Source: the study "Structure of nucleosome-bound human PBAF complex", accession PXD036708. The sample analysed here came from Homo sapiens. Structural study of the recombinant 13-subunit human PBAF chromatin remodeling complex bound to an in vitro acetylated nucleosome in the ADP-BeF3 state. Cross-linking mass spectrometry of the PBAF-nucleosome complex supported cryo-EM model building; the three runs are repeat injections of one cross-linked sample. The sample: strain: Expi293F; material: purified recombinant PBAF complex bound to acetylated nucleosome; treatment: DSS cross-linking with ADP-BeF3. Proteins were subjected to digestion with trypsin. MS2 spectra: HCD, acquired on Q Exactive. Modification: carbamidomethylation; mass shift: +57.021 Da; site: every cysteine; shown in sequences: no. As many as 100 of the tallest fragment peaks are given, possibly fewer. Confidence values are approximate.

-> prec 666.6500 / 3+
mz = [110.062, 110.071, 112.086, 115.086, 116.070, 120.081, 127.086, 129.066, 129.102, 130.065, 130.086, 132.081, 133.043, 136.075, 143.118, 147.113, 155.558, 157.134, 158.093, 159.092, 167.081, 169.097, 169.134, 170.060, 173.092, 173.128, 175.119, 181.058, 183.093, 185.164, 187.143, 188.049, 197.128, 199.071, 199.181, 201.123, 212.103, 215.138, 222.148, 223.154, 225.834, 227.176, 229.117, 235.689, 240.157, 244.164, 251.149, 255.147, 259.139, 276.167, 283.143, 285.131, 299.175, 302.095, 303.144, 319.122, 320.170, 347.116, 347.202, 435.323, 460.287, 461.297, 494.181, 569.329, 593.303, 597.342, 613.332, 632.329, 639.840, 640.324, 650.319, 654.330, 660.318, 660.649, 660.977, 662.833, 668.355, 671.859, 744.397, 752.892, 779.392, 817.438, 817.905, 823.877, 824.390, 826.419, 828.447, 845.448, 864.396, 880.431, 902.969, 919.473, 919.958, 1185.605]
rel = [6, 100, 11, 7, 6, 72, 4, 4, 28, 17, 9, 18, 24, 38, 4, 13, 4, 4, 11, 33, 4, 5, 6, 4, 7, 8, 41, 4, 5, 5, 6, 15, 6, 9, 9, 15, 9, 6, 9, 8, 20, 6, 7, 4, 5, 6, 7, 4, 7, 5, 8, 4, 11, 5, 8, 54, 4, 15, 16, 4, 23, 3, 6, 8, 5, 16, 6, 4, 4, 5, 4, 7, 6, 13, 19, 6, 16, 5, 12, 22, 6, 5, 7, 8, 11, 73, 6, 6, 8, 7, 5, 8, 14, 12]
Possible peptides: {"CWFYRPNETFHLATR": 0.99}
Mods: only the fixed ones
Monoisotopic mass: 1996.9366 Da
Share of listed intensity explained: 60%
Bonds covered: 10 of 14
Peak assignments:
mz,ion
110.07,H immonium
112.09,R-NH3 immonium
120.08,F immonium
133.04,a1
136.08,Y immonium
158.09,y1-NH3
159.09,W immonium
173.09,int AT
175.12,y1
212.10,int PN
223.15,int HL-CO
251.15,int HL
259.14,y2-NH3
276.17,y2
299.18,y5^2+
319.12,a2
320.17,int YR
347.12,b2
347.20,y3
460.29,y4
494.18,b3
593.30,y10^2+
597.34,y5
660.65,prec-H2O^3+
660.98,prec-NH3^3+
662.83,y11-NH3^2+
752.89,y12^2+
817.91,y13-NH3^2+
826.42,y13^2+
828.45,y7-NH3
845.45,y7
919.47,y14^2+
1185.61,y10